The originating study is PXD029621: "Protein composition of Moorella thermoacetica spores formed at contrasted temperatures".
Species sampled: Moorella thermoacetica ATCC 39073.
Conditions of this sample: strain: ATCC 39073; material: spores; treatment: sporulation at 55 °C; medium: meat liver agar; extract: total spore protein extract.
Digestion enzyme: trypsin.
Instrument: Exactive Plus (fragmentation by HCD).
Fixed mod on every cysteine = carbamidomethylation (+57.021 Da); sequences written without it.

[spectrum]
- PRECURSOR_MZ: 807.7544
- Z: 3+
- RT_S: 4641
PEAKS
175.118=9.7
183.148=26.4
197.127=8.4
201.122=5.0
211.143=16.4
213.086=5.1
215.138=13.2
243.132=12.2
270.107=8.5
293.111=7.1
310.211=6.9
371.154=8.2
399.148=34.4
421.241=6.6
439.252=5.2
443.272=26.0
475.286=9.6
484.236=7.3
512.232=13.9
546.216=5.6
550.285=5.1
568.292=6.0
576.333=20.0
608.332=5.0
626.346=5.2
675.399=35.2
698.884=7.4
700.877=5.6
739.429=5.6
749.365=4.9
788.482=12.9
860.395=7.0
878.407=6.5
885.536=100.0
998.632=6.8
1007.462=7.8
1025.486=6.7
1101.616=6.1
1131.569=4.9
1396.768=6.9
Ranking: {"ELLTEYEFPGDEIPIVTGSALK": "very likely"}
Mods: none | Formula: C111H173N23O37 | Monoisotopic mass: 2420.2363 Da | Precursor mass error: +2.1 ppm | Intensity explained: 82% | Order not shown by the fragments: E1-L2, L3-Y6, P9-E12, G18-K22
Explained peaks: 475.286 [y5], 576.333 [y6], 675.399 [y7], 788.482 [y8], 885.536 [y9], 443.272 [y9(2+)], 998.632 [y10], 1396.768 [y14], 698.884 [y14(2+)], 243.132 [b2], 749.365 [b6], 878.407 [b7], 1025.486 [b8], 201.122 [y4-NH3(2+)], 439.252 [b4-H2O], 568.292 [b5-H2O], 860.395 [b7-H2O], 1007.462 [b8-H2O], 215.138 [a2], 183.148 [int(IP-CO)], 211.143 [int(IP)], 270.107 [int(PGD)], 293.111 [int(EY)], 310.211 [int(PIV)], 399.148 [int(PGDE)], 512.232 [int(PGDEI)]